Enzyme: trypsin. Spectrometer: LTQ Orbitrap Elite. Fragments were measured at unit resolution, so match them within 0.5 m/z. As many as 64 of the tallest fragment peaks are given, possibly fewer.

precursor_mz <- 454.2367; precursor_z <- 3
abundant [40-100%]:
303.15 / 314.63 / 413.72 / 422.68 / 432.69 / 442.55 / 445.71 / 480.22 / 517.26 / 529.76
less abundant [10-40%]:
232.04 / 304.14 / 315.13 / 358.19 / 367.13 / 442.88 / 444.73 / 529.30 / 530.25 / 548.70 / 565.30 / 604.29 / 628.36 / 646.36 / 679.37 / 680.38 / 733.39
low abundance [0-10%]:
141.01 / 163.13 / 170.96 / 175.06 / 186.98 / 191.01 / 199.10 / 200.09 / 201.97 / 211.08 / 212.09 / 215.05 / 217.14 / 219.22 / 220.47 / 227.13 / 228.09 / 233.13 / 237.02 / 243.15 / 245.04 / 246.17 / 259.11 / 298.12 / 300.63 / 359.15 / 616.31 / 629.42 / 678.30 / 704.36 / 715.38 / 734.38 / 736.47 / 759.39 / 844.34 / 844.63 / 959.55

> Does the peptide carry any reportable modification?
No, none to report.

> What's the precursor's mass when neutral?
Result 1359.688 Da; calc: (m/z − 1.00728) × 3.

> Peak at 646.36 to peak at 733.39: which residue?
Between the peaks lies a gap of 87.03, matching serine (S), for which the residue mass is 87.03.

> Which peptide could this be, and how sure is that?
* FRVPQSEDVAGR (0.99)

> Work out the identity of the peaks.
y1 = 175.06 | y2-NH3 = 215.05 | y2 = 232.04 | y5^2 = 259.11 | y3 = 303.15 | b5^2 or y6-H2O^2 = 314.63 | b6^2 or y7-H2O^2 = 358.19 | y7^2 = 367.13 | b7-H2O^2 = 413.72 | b7^2 = 422.68 | b8^2 or y9^2 = 480.22 | y5 = 517.26 | y10^2 = 529.30 | b9^2 = 530.25 | b10^2 = 565.30 | b5 = 628.36 | b5+i = 629.42 | y6 = 646.36 | b6 = 715.38 | y7 = 733.39 | y7+i = 734.38 | b8 = 959.55

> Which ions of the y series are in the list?
y1, y2, y3, y5, y6, y7 and y10.

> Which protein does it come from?
Anthranilate synthase component 1 (trpE, A0A1E7YIS7), residues 105 to 116.

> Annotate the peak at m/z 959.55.
m/z 959.55 is due to b8, that is, the first 8 residues (FRVPQSED), charge 1+.

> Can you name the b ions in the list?
b5, b6, b7, b8, b9 and b10.